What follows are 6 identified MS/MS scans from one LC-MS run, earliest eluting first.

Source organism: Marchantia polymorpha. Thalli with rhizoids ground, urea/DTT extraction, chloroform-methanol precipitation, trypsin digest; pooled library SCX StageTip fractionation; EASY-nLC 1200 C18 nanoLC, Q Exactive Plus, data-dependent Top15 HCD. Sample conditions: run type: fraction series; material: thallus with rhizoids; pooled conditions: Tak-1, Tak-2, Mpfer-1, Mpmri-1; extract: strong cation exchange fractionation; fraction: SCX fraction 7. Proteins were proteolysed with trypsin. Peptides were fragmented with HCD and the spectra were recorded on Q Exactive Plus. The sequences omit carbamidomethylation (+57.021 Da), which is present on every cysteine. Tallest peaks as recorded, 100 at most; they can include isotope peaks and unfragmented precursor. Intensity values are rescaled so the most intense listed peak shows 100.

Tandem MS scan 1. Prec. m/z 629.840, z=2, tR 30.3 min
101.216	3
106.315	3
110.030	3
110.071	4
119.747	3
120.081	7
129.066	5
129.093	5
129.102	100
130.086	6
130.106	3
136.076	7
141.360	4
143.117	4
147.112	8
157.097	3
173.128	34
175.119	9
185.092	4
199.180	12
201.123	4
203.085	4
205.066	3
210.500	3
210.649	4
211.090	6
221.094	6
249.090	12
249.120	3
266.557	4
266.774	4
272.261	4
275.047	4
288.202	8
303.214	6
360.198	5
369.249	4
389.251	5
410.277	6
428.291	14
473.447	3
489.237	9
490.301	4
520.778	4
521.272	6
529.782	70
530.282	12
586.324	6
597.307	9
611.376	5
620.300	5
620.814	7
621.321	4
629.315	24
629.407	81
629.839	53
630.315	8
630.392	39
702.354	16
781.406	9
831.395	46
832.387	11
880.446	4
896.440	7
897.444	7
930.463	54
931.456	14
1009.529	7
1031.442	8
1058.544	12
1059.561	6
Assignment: SIKVENVEANR (confident, 99%)
From protein: Fructose-bisphosphate aldolase (AXG93_4324s1250, A0A176VZW8) | Organism: Marchantia polymorpha
Annotated peaks: 529.782 = y9^2, 930.463 = y8, 629.839 = prec^2, 831.395 = y7, 173.128 = a2, 702.354 = y6, 428.291 = b4, 530.282 = y9^2 iso1, 175.119 = y1, 489.237 = y4, 521.272 = y9-NH3^2, 410.277 = b4-H2O, 586.324 = y10^2, 360.198 = y3, 201.123 = b2, 520.778 = y9-H2O^2

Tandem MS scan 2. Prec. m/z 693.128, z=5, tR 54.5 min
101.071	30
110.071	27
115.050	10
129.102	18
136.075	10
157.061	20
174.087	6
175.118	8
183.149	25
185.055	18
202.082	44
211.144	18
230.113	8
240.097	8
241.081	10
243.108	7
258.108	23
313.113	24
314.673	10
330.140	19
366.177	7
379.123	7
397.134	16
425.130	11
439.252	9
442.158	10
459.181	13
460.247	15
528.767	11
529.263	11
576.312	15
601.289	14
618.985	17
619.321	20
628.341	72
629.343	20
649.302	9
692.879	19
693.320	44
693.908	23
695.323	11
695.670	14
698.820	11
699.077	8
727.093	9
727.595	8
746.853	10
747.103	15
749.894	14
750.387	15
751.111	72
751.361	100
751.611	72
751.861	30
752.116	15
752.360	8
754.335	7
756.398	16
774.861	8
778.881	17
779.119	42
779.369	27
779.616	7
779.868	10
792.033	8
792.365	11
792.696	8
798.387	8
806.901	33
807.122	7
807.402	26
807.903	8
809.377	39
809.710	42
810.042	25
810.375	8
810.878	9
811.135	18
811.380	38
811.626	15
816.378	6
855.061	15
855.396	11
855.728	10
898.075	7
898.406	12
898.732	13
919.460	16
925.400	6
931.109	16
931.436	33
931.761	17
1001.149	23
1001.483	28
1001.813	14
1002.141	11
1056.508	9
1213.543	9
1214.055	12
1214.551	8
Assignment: SNQEPIVEHPEDDDNKNTEIVHYQPAPSTR isolated at M+2 (confident, 99%)
From protein: Uncharacterized protein (AXG93_673s1170, A0A176WI91) | Organism: Marchantia polymorpha
Annotated peaks: 751.361 = b7-NH3, 628.341 = y6, 202.082 = b2, 809.710 = y21^3 iso1, 809.377 = y21^3, 806.901 = y14^2, 931.436 = y24^3 iso1, 101.071 = Q immonium, 1001.483 = y26^3 iso1, 110.071 = H immonium, 807.402 = y14^2 iso1, 183.149 = internal-PI-CO, 810.042 = y21^3 iso2, 313.113 = b3-NH3, 1001.149 = y26^3, 258.108 = internal-QE, 619.321 = y16^3 iso1, 629.343 = y6 iso1, 330.140 = b3, 185.055 = b2-NH3, 211.144 = internal-PI, 618.985 = y16^3, 756.398 = y7, 919.460 = y8, 931.109 = y24^3, 576.312 = internal-PIVEH, 460.247 = y4, 855.061 = y22^3, 1001.813 = y26^3 iso2, 695.670 = y18^3, 459.181 = b4, 898.406 = y23^3 iso1, 855.396 = y22^3 iso1, 528.767 = y9^2, 1002.141 = y26^3 iso3, 136.075 = Y immonium, 855.728 = y22^3 iso2, 442.158 = b4-NH3, 314.673 = y6^2, 1056.508 = y9, 439.252 = internal-EPIV, 240.097 = internal-QE-H2O, 230.113 = internal-QE-CO, 807.903 = y14^2 iso2, 175.118 = y1, 810.375 = y21^3 iso3, 798.387 = y14-NH3^2, 243.108 = internal-NQ, 366.177 = internal-VEH, 898.075 = y23^3, 174.087 = a2

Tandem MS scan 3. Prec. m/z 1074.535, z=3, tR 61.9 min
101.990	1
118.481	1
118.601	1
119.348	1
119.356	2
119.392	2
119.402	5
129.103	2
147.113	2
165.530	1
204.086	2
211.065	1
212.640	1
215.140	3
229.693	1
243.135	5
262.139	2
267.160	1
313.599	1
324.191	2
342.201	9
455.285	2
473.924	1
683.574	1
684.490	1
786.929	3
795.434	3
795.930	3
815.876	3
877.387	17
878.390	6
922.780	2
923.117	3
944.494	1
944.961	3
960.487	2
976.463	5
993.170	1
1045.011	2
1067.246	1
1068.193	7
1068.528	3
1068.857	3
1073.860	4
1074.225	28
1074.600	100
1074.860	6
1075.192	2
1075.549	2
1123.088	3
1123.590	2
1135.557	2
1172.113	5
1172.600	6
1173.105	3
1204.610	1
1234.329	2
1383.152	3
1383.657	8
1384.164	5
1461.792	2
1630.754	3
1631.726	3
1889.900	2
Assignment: EIVLPAHEKDTVKEPEAEEVVPTSSNEDK isolated at M+2 (fairly confident, 90%)
From protein: Uncharacterized protein (AXG93_2381s1380, A0A176VQ56) | Organism: Marchantia polymorpha
Annotated peaks: 877.387 = y8, 342.201 = b3, 1383.657 = y25^2 iso1, 1068.193 = prec-NH3^3, 878.390 = y8 iso1, 976.463 = y9, 243.135 = b2, 1172.113 = b21^2, 1384.164 = y25^2 iso2, 815.876 = y15^2, 1630.754 = y15, 1068.528 = prec-NH3^3 iso1, 795.930 = b14^2 iso1, 786.929 = b14-NH3^2, 1383.152 = y25^2, 1068.857 = prec-NH3^3 iso2, 795.434 = b14^2, 215.140 = a2, 324.191 = b3-H2O, 129.103 = y1-H2O, 262.139 = y2, 455.285 = b4, 147.113 = y1

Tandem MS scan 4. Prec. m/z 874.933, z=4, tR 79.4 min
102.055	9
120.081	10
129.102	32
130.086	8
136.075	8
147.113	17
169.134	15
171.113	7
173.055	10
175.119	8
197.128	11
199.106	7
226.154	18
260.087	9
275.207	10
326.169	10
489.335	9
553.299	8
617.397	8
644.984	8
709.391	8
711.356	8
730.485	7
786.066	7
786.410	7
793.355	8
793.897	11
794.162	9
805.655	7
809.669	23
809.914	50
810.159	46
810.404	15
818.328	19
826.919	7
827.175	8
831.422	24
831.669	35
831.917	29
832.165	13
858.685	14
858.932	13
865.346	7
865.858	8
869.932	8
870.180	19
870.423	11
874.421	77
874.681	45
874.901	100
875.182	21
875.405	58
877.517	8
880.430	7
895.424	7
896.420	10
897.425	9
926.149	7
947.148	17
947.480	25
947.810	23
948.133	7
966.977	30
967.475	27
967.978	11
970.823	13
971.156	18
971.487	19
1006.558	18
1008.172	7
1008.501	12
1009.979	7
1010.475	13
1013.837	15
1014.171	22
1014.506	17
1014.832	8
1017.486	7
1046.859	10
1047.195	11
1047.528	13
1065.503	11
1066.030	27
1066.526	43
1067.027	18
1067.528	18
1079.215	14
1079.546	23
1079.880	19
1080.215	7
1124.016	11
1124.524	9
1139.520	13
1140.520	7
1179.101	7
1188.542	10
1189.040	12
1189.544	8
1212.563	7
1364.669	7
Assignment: GDSPVEAPKEEPKPTPEDDLDELEM[Oxidation]LQTLKK isolated at M+2 (confident, 99%)
From protein: Uncharacterized protein (AXG93_1712s1150, A0A176VYW6) | Organism: Marchantia polymorpha
Annotated peaks: 1066.526 = y18^2 iso1, 831.669 = y29^4 iso1, 129.102 = y1-H2O, 966.977 = y16^2, 831.917 = y29^4 iso2, 1066.030 = y18^2, 967.475 = y16^2 iso1, 947.480 = y24^3 iso1, 831.422 = y29^4, 947.810 = y24^3 iso2, 1079.546 = y28^3 iso1, 1014.171 = y26^3 iso1, 870.180 = prec-NH3^4, 1079.880 = y28^3 iso2, 971.487 = y25^3 iso2, 1067.027 = y18^2 iso2, 971.156 = y25^3 iso1, 1006.558 = y8, 1067.528 = y18^2 iso3, 1014.506 = y26^3 iso2, 147.113 = y1, 947.148 = y24^3, 1013.837 = y26^3, 1079.215 = y28^3, 832.165 = y29^4 iso3, 1047.528 = y27^3 iso2, 970.823 = y25^3, 1010.475 = b10, 1139.520 = b11, 1189.040 = b22^2 iso1, 1124.016 = b21^2, 967.978 = y16^2 iso2, 870.423 = prec-NH3^4 iso1, 1047.195 = y27^3 iso1, 173.055 = b2, 1188.542 = b22^2, 275.207 = y2, 326.169 = internal-PVE, 1046.859 = y27^3, 102.055 = E immonium, 489.335 = y4, 1124.524 = b21^2 iso1, 260.087 = b3, 877.517 = y7, 1014.832 = y26^3 iso3, 869.932 = prec-H2O^4, 709.391 = internal-PKEEPK, 644.984 = y16^3, 617.397 = y5, 1189.544 = b22^2 iso2, 130.086 = y1-NH3, 1080.215 = y28^3 iso3, 786.066 = y20^3, 1017.486 = y17^2, 1140.520 = b11 iso1, 1364.669 = b13, 730.485 = y6

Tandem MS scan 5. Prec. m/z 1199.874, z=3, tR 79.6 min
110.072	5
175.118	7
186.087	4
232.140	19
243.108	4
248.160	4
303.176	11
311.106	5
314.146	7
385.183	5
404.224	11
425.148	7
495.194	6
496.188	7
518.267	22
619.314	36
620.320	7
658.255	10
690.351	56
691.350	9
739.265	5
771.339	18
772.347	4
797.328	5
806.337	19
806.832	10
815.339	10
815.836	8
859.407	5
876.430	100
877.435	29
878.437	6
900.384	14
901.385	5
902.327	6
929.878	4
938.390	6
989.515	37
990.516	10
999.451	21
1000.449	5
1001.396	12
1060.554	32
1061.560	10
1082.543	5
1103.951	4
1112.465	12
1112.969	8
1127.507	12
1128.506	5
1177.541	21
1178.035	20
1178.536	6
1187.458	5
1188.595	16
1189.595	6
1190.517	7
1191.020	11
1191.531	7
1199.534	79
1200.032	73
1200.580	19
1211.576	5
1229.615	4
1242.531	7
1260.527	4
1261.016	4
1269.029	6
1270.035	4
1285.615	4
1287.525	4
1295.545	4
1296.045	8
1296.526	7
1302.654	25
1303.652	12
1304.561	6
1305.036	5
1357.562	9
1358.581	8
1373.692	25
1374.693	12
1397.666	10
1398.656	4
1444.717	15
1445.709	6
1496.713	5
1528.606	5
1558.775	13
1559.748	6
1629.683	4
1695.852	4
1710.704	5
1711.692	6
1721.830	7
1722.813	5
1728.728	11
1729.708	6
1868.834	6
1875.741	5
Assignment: NDGAHYIEVQDDGNTVM[Oxidation]YNAANQAIWATNTAGR isolated at M+1 (confident, 99%)
From protein: Bulb-type lectin domain-containing protein (AXG93_2923s1010, A0A176W3V3) | Organism: Marchantia polymorpha
Annotated peaks: 876.430 = y8, 1199.534 = prec^3, 690.351 = y7, 989.515 = y9, 619.314 = y6, 1060.554 = y10, 877.435 = y8 iso1, 1302.654 = y12, 1373.692 = y13, 518.267 = y5, 999.451 = b9, 232.140 = y2, 806.337 = b15-H2O^2, 771.339 = b7, 1444.717 = y14, 900.384 = b8, 1558.775 = y15, 1303.652 = y12 iso1, 1127.507 = b10, 1374.693 = y13 iso1, 1112.465 = b20^2, 404.224 = y4, 1728.728 = b16, 303.176 = y3, 1061.560 = y10 iso1, 658.255 = b6, 806.832 = b15-H2O^2 iso1, 815.339 = b15^2, 990.516 = y9 iso1, 1357.562 = b12, 691.350 = y7 iso1, 1112.969 = b20^2 iso1, 1296.045 = b24-NH3^2, 815.836 = b15^2 iso1, 314.146 = internal-ANQ, 1721.830 = y16, 425.148 = internal-M[Oxidation]YN, 620.320 = y6 iso1, 175.118 = y1, 496.188 = internal-M[Oxidation]YNA, 1242.531 = b11, 495.194 = b5, 938.390 = b17^2, 1304.561 = b24^2, 1445.709 = y14 iso1, 1269.029 = b23^2, 878.437 = y8 iso2, 1000.449 = b9 iso1, 110.072 = H immonium, 1128.506 = b10 iso1, 385.183 = internal-AANQ, 901.385 = b8 iso1, 311.106 = internal-M[Oxidation]Y, 859.407 = y8-NH3, 929.878 = b17-NH3^2, 772.347 = b7 iso1, 243.108 = internal-NQ, 1260.527 = b23-NH3^2, 1285.615 = y12-NH3, 1629.683 = b15, 1295.545 = b24-H2O^2, 186.087 = internal-NA, 1103.951 = b20-NH3^2

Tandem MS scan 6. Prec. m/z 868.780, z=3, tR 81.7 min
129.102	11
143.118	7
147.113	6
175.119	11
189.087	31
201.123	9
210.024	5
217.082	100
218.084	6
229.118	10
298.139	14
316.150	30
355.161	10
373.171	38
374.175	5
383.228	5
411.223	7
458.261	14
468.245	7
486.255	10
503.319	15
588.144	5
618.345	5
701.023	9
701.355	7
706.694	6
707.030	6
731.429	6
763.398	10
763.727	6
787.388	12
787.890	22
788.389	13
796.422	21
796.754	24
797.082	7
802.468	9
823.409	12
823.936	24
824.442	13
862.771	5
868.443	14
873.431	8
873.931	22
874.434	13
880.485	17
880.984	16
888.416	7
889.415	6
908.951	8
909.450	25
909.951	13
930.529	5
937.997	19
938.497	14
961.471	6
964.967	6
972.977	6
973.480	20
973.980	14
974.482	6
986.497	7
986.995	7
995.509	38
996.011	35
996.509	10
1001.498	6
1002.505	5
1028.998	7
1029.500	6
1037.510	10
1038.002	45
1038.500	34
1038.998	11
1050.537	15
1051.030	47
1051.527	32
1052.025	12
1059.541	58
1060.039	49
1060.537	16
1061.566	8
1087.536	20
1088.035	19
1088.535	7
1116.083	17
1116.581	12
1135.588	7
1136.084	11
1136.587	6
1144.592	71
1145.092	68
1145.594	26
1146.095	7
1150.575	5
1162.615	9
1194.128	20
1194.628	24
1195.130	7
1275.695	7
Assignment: SEVGIQDDLGADKLTMQALDKVEK isolated at M+1 (confident, 99%)
Annotated peaks: 217.082 = b2, 1144.592 = y21^2, 1145.092 = y21^2 iso1, 1059.541 = y19^2, 1060.039 = y19^2 iso1, 373.171 = b4, 995.509 = y18^2, 996.011 = y18^2 iso1, 189.087 = a2, 316.150 = b3, 1145.594 = y21^2 iso2, 796.754 = y22^3 iso1, 823.936 = y15^2, 1194.628 = y22^2 iso1, 796.422 = y22^3, 1194.128 = y22^2, 937.997 = y17^2, 880.485 = y16^2, 1116.083 = y20^2, 880.984 = y16^2 iso1, 1060.537 = y19^2 iso2, 1050.537 = y19-H2O^2, 503.319 = y4, 458.261 = a5, 298.139 = b3-H2O, 868.443 = prec^3, 938.497 = y17^2 iso1, 824.442 = y15^2 iso1, 1116.581 = y20^2 iso1, 129.102 = y1-H2O, 1136.084 = y21-H2O^2 iso1, 355.161 = b4-H2O, 996.509 = y18^2 iso2, 229.118 = internal-EV, 763.398 = y21^3, 486.255 = b5, 1162.615 = y10, 201.123 = internal-EV-CO, 802.468 = y7, 1061.566 = y9, 1146.095 = y21^2 iso3, 1135.588 = y21-H2O^2, 986.995 = y18-H2O^2 iso1, 468.245 = b5-H2O, 797.082 = y22^3 iso2, 1195.130 = y22^2 iso2, 1275.695 = y11, 986.497 = y18-H2O^2, 218.084 = b2 iso1, 1136.587 = y21-H2O^2 iso2, 731.429 = y6, 763.727 = y21^3 iso1, 147.113 = y1, 862.771 = prec-NH3^3, 930.529 = y8, 374.175 = b4 iso1, 618.345 = y5